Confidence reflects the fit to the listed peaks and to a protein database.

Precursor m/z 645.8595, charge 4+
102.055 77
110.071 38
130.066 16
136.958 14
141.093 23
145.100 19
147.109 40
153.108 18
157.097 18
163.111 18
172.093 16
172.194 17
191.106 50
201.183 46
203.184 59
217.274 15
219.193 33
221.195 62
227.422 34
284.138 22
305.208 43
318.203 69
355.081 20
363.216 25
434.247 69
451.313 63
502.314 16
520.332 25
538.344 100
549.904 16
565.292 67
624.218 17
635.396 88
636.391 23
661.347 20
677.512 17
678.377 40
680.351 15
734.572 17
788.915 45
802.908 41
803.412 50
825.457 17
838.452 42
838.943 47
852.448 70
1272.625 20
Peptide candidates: {"[+304.2054]-EMLFEGGPRPWVLEPSK[+304.2054]": "99%"}
Mods: an iTRAQ 8-plex tag on the N-terminus and an iTRAQ 8-plex tag on K17 | Chemical formula: C105[13C]14H186N28[15N]2O31S | Theoretical neutral mass: 2579.4031 Da | Mass error: +2.2 ppm | Share of listed intensity explained: 49% | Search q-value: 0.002 | Source protein: Nucleoporin 210 (NUP210, A0A452F5S9) | Protein positions: 663-679 | Precursor neutral mass: 2579.409 Da | Residues whose order the peaks leave open: E5-R9, P10-W11, L13-E14
Fragment ions:
* 451.313 = y1 +K[+304.2054]
* 538.344 = y2 +S
* 635.396 = y3 +P
* 318.203 = y3++
* 434.247 = b1 +[+304.2054]-E
* 565.292 = b2 +M
* 678.377 = b3 +L
* 825.457 = b4 +F
* 661.347 = b9++
* 802.908 = b11++ +PW
* 852.448 = b12++ +V
* 520.332 = y2-H2O
* 102.055 = imm(E)
* 305.208 = intact tag
* 803.412 = b11++ M+1

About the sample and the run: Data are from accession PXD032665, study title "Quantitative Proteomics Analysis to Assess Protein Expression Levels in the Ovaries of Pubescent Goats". Sample source (organism): Capra hircus. The sample: strain: Anhui white goat; material: ovary; itraq mix: prepubertal and pubertal ovaries. Enzyme used for proteolysis: trypsin. Instrument: Q Exactive HF.